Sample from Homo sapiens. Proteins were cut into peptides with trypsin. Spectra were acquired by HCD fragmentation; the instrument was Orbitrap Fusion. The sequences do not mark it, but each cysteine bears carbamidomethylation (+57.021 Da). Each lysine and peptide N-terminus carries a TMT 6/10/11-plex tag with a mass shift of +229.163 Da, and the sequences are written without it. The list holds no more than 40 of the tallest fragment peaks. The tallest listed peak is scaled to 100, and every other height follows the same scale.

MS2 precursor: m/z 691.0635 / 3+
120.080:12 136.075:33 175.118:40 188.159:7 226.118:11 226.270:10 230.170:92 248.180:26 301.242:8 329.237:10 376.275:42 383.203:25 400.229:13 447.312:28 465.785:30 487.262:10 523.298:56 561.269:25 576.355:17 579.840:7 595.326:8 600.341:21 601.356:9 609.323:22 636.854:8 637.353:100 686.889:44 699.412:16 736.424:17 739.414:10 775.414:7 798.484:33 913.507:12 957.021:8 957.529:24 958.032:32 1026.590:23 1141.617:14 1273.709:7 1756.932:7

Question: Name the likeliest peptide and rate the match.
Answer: VKEDDLDVVLSPQR [99%]

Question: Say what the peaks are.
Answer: 637.353 = b7(2+) | 230.170 = intact tag | 523.298 = b5(2+) | 686.889 = b8(2+) | 175.118 = y1 | 798.484 = y7 | 465.785 = b4(2+) | 383.203 = y3-NH3 | 1026.590 = y9 | 600.341 = y5 | 736.424 = b9(2+) | 699.412 = y6 | 1141.617 = y10 | 400.229 = y3 | 913.507 = y8 | 226.118 = internal-PQ | 487.262 = y4 | 329.237 = b1 | 301.242 = a1 | 1273.709 = b7 | 579.840 = b6(2+)